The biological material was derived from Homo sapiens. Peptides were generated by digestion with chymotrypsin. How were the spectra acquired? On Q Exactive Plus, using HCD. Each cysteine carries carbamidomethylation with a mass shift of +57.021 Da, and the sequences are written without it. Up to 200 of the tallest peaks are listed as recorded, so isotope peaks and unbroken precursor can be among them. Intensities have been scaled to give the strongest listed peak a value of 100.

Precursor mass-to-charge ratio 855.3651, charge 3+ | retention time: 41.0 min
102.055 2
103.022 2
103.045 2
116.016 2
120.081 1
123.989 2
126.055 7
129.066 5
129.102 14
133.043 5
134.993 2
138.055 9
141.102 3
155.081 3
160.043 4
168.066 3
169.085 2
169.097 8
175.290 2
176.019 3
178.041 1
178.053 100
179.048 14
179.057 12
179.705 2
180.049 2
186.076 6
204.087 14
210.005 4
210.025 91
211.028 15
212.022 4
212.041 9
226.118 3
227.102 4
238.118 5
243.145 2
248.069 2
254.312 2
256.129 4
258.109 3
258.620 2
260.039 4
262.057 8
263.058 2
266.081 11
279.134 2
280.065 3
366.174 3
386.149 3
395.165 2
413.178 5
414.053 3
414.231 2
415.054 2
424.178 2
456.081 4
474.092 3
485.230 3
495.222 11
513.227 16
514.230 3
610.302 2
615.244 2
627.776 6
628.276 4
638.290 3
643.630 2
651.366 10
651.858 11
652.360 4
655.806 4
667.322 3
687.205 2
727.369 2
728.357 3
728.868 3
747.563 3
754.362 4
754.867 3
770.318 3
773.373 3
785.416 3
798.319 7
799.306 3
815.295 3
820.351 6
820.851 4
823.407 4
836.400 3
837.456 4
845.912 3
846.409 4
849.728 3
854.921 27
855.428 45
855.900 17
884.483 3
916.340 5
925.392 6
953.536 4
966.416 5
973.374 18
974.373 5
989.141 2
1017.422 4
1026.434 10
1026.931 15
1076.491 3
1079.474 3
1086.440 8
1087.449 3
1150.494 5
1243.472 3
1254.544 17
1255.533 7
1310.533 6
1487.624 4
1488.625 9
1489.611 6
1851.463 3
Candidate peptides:
- GAEPSAPGGGGSPGACPALGTKSCSSSC | 0.99
PTMs: only the fixed ones; Molecular formula: C100H162N32O41S3; Precursor error: -0.1 ppm; Bonds covered: 14 of 27; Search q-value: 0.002; Source protein: Reticulon-3 (RTN3, O95197); Position in protein: 19-46; Species: Homo sapiens; Termini: one end was not made by the enzyme
Fragment matches:
y9: 973.374
y12: 1254.544
b6: 513.227
y22 2+ 13C: 1026.931
y1: 179.048
b6-H2O: 495.222
y2: 266.081
y22 2+: 1026.434
y10: 1086.440
y12 2+: 627.776
b16: 1310.533
b12: 925.392
y16 2+: 820.351
y8: 916.340
y9 13C: 974.373
b2: 129.066
b15: 1150.494
int. PGGGGS: 413.178
int. PSA-H2O: 238.118
immonium C(cam): 133.043
int. PSA: 256.129
y16 2+ 13C: 820.851
y12 2+ 13C: 628.276
y22-H2O 2+: 1017.422
b6 13C: 514.230
y10 13C: 1087.449
b14: 1079.474
y7: 815.295
int. PGAC: 386.149
int. APG: 226.118
b3: 258.109
immonium E: 102.055
b5-H2O: 424.178
y6: 687.205
y2-H2O: 248.069